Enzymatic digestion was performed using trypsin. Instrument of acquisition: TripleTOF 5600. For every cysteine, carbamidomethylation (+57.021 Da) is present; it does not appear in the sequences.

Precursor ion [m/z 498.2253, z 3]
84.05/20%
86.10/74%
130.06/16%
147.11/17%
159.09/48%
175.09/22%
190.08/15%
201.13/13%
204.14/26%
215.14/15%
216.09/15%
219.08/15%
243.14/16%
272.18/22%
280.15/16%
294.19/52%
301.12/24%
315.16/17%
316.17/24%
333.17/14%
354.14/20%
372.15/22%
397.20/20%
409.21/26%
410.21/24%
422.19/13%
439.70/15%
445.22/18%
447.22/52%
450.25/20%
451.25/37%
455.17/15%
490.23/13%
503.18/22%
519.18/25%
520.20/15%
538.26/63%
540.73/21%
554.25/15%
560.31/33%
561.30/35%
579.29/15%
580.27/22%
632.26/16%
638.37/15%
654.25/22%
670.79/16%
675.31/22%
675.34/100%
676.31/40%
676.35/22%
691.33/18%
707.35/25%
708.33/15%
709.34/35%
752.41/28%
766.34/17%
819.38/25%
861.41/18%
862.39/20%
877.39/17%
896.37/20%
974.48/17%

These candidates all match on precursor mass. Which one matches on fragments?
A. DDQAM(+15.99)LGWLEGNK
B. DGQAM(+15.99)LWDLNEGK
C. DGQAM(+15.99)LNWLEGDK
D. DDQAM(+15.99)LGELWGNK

Best fit: B
Matched b and y ions: 3 for A, 11 for B, 7 for C and 1 for D.

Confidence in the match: near certain, 99%
Peak assignments:
immonium L/I: 86.10
y1: 147.11
immonium W: 159.09
y2: 204.14
y3-H2O: 315.16
y3: 333.17
b4-H2O: 354.14
b4: 372.15
y4: 447.22
b5: 519.18
y5: 560.31
b6: 632.26
y6: 675.34
y7: 861.41
y8: 974.48